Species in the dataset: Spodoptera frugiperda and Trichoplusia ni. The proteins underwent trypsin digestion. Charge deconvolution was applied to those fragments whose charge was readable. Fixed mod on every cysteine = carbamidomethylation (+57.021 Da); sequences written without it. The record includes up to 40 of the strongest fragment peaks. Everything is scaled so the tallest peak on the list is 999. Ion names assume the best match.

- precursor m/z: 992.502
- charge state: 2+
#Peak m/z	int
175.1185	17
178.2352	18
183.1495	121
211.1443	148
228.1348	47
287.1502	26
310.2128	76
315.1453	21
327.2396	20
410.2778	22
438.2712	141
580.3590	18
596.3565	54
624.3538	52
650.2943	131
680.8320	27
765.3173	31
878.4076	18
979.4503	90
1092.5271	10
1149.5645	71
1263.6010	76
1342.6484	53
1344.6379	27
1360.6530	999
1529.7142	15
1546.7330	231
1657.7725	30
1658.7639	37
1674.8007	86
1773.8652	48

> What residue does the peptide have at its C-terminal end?
Arginine, i.e. R.

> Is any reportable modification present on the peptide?
No.

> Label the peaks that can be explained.
y1 (175.1185) | a2 (183.1495) | b2 (211.1443) | internal VQ (228.1348) | internal QW-CO (287.1502) | b3 (310.2128) | internal QW (315.1453) | a4 (410.2778) | b4 (438.2712) | a5 (596.3565) | b5 (624.3538) | y5 (650.2943) | y12++ (680.8320) | y6 (765.3173) | y7 (878.4076) | y8 (979.4503) | y9 (1092.5271) | y10 (1149.5645) | y11 (1263.6010) | y12-H2O (1342.6484) | y12 (1360.6530) | y13-NH3 (1529.7142) | y13 (1546.7330) | y14-NH3 (1657.7725) | y14-NH3 iso1 (1658.7639) | y14 (1674.8007) | y15 (1773.8652)

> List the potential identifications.
#1 PIVQWPNGITIDQMSER, 0.99

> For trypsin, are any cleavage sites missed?
Zero missed sites.

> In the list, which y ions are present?
y1, y5, y6, y7, y8, y9, y10, y11, y12, y13, y14 and y15.

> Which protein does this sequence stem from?
Sortilin-related receptor (LOC118267786, A0A9R0D2J0, Spodoptera frugiperda), residues 1098 to 1114 (other genes whose proteins hold it: 2).